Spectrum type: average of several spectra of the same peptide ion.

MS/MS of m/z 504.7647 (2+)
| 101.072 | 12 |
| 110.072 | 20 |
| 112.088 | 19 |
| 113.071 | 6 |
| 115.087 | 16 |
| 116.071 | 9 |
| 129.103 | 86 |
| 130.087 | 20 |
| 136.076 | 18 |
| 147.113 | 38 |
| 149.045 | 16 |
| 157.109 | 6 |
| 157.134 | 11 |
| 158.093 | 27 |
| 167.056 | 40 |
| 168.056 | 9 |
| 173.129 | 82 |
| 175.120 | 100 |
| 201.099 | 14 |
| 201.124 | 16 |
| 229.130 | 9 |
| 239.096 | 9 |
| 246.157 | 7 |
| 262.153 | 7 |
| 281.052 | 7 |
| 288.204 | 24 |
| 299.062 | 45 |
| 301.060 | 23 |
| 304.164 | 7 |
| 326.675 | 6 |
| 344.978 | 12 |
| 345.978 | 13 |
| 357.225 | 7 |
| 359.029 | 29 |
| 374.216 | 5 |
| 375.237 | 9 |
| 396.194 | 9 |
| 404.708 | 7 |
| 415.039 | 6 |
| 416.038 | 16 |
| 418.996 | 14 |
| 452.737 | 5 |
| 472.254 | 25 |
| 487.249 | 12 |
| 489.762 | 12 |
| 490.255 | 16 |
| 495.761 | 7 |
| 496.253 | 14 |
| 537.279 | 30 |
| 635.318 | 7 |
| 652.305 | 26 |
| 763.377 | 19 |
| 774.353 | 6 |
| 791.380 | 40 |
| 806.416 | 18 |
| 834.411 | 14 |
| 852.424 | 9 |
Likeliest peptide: SIRDYQAR (0.99)
Explained intensity: 48% | Bond coverage: 6 of 7 | From protein: Maltodextrin phosphorylase (malP, P00490) | Residues: 784-791 | Species: Escherichia coli | Stretches of unproven order: S1-I2
Marked peaks:
- 175.120: y1 +R
- 246.157: y2 +A
- 374.216: y3 +Q
- 537.279: y4 +Y
- 652.305: y5 +D
- 404.708: y6(2+) +R
- 201.124: b2 +SI
- 357.225: b3 +R
- 472.254: b4 +D
- 635.318: b5 +Y
- 763.377: b6 +Q
- 834.411: b7 +A
- 157.109: y1-H2O
- 158.093: y1-NH3
- 229.130: y2-NH3
- 791.380: y6-NH3
- 396.194: y6-NH3(2+)
- 452.737: y7-NH3(2+)
- 173.129: a2
- 806.416: a7
- 495.761: p-H2O(2+)
- 496.253: p-NH3(2+)
- 101.072: Q immonium
- 112.088: R-NH3 immonium
- 136.076: Y immonium

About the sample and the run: Sample from Escherichia coli. Fragmentation used: HCD.